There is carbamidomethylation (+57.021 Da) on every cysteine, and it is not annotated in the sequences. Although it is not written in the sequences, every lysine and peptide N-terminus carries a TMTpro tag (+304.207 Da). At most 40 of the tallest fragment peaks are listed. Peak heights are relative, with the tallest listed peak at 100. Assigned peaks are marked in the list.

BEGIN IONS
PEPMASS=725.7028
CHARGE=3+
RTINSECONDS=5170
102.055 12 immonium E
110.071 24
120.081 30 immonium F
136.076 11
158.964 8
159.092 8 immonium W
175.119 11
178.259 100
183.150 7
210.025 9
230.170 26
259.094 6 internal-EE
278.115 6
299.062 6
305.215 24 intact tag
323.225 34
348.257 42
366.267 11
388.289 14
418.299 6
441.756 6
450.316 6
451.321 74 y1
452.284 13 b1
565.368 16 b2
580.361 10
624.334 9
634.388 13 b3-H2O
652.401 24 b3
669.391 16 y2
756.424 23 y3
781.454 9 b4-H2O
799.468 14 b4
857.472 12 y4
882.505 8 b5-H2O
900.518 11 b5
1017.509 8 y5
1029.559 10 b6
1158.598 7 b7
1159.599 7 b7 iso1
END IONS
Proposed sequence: FLSFTEECTSW(diox)K, probability 0.90
Modifications: dioxidation on W11 | Molecular formula: C86[13C]14H149N17[15N]4O30S | Mass error: +0.7 ppm | Share of listed intensity explained: 50% | Backbone bonds with an ion: 11 of 11 | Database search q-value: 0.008 | From protein: von Willebrand factor A domain-containing protein 8 (Vwa8, Q8CC88) | Residues: 1093-1104 | Protein's organism: Mus musculus | Neutral mass: 2174.087 Da | Residues whose order the peaks leave open: none

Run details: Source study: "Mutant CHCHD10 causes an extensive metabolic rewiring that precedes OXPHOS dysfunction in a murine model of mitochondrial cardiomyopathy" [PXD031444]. The sample was taken from Mus musculus. Digestion was done with trypsin. Recorded with HCD fragmentation (instrument: Orbitrap Fusion Lumos).